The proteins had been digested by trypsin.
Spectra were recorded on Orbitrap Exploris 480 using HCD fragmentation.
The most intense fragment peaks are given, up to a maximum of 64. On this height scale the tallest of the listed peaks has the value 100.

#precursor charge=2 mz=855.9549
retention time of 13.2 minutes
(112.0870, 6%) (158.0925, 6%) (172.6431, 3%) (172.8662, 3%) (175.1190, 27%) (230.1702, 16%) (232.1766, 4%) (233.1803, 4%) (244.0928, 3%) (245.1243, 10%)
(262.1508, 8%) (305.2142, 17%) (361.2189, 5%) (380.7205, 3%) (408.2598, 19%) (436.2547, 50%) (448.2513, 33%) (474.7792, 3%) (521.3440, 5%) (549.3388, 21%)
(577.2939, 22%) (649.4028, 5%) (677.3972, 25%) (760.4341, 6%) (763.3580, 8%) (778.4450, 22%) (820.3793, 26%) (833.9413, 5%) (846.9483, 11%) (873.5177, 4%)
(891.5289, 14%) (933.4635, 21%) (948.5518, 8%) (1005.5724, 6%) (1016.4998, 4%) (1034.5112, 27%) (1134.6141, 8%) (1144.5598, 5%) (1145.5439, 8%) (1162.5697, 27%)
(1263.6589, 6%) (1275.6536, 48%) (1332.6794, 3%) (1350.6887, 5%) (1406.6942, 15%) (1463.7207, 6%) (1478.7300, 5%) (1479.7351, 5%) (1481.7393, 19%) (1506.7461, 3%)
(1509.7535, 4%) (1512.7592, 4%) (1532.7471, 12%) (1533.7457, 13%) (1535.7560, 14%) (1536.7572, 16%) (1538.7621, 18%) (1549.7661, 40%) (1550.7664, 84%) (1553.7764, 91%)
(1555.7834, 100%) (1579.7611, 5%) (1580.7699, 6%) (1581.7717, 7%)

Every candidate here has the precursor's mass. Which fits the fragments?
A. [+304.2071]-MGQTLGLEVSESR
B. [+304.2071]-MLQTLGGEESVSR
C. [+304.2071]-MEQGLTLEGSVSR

B fits best. Matches among the b and y ions: 7 for A, 21 for B and 8 for C.

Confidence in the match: 99%
Explained peaks: 112.09 immonium R-NH3 | 158.09 y1-NH3 | 175.12 y1 | 244.09 int. GGE | 245.12 y2-NH3 | 262.15 y2 | 305.21 cleaved tag | 361.22 y3 | 408.26 a1 | 436.25 b1 | 448.25 y4 | 521.34 a2 | 549.34 b2 | 577.29 y5 | 649.40 a3 | 677.40 b3 | 760.43 b4-H2O | 763.36 y7 | 778.45 b4 | 820.38 y8 | 846.95 prec-H2O^2 | 873.52 b5-H2O | 891.53 b5 | 933.46 y9 | 948.55 b6 | 1005.57 b7 | 1016.50 y10-H2O | 1034.51 y10 | 1134.61 b8 | 1144.56 y11-H2O | 1145.54 y11-NH3 | 1162.57 y11 | 1263.66 b9 | 1275.65 y12 | 1332.68 b10-H2O | 1350.69 b10